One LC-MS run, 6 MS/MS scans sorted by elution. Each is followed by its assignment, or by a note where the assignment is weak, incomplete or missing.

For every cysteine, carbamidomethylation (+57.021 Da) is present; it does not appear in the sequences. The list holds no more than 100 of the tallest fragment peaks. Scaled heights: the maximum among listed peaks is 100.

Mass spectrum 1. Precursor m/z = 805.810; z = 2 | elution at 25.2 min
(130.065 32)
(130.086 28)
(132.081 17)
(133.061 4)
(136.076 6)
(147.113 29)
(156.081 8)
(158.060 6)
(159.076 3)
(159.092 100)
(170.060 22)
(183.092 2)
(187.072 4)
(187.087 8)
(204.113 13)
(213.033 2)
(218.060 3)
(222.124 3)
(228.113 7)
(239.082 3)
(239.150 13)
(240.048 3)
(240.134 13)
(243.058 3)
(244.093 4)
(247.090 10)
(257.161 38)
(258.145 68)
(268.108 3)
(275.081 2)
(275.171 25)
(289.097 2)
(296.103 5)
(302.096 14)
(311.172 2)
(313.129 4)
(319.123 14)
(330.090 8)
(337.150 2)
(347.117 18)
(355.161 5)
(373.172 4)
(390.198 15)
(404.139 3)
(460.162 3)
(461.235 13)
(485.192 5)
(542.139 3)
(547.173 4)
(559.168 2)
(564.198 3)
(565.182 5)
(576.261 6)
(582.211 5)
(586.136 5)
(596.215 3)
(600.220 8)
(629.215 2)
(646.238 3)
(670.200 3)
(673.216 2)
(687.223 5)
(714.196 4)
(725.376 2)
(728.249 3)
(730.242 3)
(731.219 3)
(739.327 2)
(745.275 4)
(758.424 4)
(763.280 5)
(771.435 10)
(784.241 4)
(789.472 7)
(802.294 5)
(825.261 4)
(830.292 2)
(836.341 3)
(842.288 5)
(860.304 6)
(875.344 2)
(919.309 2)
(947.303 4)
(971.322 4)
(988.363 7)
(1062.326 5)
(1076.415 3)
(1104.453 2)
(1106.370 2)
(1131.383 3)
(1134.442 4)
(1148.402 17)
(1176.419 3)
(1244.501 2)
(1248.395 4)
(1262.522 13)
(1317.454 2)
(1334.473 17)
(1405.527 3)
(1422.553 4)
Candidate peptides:
  WCGTTQNYDADQK plus an aluminium ion in place of three protons (+23.958 Da), site not determined, 90%
Observed mass: 1609.605 Da
Fragment matches:
147.113 y1
275.171 y2
390.198 y3
461.235 y4
600.220 y5
763.280 y6
347.117 b2
404.139 b3
130.086 y1-NH3
257.161 y2-H2O
258.145 y2-NH3
373.172 y3-NH3
582.211 y5-H2O
745.275 y6-H2O
860.304 y7-NH3
988.363 y8-NH3
319.123 a2
159.076 int GT
187.072 int AD
218.060 int CG
244.093 int DQ
136.076 immonium Y
159.092 immonium W

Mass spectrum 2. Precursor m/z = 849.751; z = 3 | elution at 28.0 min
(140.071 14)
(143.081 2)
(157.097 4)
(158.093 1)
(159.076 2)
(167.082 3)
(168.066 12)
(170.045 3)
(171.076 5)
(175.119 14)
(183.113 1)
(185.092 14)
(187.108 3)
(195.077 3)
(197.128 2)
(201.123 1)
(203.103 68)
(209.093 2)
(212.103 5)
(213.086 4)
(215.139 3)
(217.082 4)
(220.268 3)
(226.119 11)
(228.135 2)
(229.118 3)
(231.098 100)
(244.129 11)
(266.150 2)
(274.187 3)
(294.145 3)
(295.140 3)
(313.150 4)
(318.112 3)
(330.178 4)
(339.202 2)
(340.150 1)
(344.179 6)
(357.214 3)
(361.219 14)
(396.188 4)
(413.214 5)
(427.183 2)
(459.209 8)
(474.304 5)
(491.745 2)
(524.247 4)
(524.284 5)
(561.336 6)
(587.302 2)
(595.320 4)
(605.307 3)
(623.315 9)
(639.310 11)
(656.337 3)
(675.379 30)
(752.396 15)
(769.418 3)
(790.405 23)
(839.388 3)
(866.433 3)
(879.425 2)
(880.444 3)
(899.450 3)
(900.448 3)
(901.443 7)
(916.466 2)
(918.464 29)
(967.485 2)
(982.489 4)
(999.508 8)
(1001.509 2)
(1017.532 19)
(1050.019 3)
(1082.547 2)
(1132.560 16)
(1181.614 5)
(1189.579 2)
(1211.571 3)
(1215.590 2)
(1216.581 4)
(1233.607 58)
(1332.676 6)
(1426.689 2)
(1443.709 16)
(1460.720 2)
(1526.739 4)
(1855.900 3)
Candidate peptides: none found
Observed mass: 2546.231 Da

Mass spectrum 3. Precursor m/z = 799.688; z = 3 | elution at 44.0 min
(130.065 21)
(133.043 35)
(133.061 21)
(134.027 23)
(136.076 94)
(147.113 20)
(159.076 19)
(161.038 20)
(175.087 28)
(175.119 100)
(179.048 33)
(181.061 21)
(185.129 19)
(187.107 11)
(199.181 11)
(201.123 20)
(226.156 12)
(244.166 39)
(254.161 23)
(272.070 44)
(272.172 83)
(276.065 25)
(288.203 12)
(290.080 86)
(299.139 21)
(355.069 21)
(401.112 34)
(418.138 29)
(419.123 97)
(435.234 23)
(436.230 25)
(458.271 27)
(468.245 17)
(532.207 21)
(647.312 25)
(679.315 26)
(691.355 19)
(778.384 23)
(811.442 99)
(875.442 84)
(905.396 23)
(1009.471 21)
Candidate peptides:
  CQ(+0.98)EILSVDCSTNNPSQM(+15.99)QLR, 90%
Calculated monoisotopic mass: 2396.0406 Da; Observed mass: 2396.042 Da; Order not fixed by the main ion series: C1-Q2, L5-N13, Q16-Q18
Fragment matches:
175.119 y1
288.203 y2
691.355 y5
778.384 y6
875.442 y7
290.080 b2
419.123 b3
532.207 b4
811.442 y7-CH4SO
272.070 b2-H2O
401.112 b3-H2O
133.043 a1

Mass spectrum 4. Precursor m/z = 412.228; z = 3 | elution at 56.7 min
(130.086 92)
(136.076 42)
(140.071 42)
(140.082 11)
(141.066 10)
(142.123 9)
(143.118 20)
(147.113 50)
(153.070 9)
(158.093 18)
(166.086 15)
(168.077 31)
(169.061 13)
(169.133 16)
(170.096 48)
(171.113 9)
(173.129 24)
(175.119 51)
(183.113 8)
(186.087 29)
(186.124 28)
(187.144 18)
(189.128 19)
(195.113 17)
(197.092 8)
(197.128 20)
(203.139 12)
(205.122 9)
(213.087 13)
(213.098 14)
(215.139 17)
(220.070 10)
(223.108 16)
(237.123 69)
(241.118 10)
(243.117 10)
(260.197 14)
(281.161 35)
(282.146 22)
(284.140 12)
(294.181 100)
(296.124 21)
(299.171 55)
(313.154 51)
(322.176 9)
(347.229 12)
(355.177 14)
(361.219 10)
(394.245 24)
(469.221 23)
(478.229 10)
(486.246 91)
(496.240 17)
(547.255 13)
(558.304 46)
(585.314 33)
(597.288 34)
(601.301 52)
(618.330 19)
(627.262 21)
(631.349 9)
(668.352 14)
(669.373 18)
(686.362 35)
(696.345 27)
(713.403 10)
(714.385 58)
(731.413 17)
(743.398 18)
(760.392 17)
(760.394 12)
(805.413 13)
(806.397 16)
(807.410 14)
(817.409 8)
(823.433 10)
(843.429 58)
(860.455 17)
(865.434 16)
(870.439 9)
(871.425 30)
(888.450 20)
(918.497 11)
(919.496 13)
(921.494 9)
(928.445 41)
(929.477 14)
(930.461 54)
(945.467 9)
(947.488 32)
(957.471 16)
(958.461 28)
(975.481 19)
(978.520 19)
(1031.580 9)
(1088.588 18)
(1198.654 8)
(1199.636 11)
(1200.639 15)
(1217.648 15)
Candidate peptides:
  QGLLPVLESLK with a calcium ion in place of two protons (+37.947 Da); the site is not settled, 90%
Observed mass: 1233.662 Da
Fragment matches:
147.113 y1
260.197 y2
347.229 y3
186.087 b2
299.171 b3
888.450 b8
975.481 b9
130.086 y1-NH3
355.177 y6-NH3++
805.413 y7-H2O
806.397 y7-NH3
918.497 y8-H2O
1031.580 y9-H2O
168.077 b2-H2O
169.061 b2-NH3
281.161 b3-H2O
282.146 b3-NH3
394.245 b4-H2O
870.439 b8-H2O
871.425 b8-NH3
957.471 b9-H2O
958.461 b9-NH3
158.093 a2
860.455 a8
947.488 a9
919.496 y8-H2O 13C

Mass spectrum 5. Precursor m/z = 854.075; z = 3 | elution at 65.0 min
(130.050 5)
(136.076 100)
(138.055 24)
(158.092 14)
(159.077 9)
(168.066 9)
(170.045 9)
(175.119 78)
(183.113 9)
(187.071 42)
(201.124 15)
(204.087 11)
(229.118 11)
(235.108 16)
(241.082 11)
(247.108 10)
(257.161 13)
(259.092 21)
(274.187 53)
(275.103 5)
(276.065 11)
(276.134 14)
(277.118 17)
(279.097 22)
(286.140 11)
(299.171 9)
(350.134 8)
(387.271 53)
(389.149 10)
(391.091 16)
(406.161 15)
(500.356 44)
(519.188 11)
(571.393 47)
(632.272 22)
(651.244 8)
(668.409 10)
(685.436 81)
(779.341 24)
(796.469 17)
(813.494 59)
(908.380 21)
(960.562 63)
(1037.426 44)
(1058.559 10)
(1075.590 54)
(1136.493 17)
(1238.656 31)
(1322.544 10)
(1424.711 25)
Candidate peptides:
  KN(+0.98)CDLFEEVGEYDFQNALIVR, 98%
Calculated monoisotopic mass: 2559.1952 Da; Observed mass: 2559.203 Da; Order not fixed by the main ion series: K1-D4, G10-E11
Fragment matches:
175.119 y1
274.187 y2
387.271 y3
500.356 y4
571.393 y5
685.436 y6
813.494 y7
960.562 y8
1075.590 y9
1238.656 y10
1424.711 y12
519.188 b4
632.272 b5
779.341 b6
908.380 b7
1037.426 b8
1136.493 b9
158.092 y1-NH3
257.161 y2-NH3
668.409 y6-NH3
796.469 y7-NH3
1058.559 y9-NH3
159.077 int GE-CO
187.071 int GE
201.124 int DL-CO
229.118 int DL
241.082 int EE-H2O
259.092 int EE
276.065 int N(+0.98)C
276.134 int FQ
277.118 int FE
279.097 int YD
286.140 int EVG
299.171 int NAL
350.134 int GEY
389.149 int CDL
391.091 int N(+0.98)CD
406.161 int FEE
136.076 immonium Y

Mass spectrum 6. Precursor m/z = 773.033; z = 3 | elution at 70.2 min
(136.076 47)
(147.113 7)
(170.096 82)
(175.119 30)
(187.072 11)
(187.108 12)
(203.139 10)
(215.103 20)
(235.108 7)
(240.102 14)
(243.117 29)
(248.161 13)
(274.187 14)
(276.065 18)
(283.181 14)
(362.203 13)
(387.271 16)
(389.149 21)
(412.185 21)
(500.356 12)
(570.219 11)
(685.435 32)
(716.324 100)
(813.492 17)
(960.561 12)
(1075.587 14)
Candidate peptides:
  CDLFEEVGEYDFQNALIVR, 99%
Calculated monoisotopic mass: 2316.0732 Da; Observed mass: 2316.077 Da; Order not fixed by the main ion series: C1-D2, F4-Y10, N14-A15
Fragment matches:
175.119 y1
274.187 y2
387.271 y3
500.356 y4
685.435 y6
813.492 y7
960.561 y8
1075.587 y9
276.065 b2
389.149 b3
136.076 immonium Y

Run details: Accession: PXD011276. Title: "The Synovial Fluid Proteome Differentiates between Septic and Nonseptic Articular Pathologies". The material is from Equus caballus. Experimental condition: material: synovial fluid; health: osteochondrosis; extract: ProteoMiner low-abundance protein enrichment, on-bead tryptic digest. Protease for the digest: trypsin. Acquisition instrument: Q Exactive.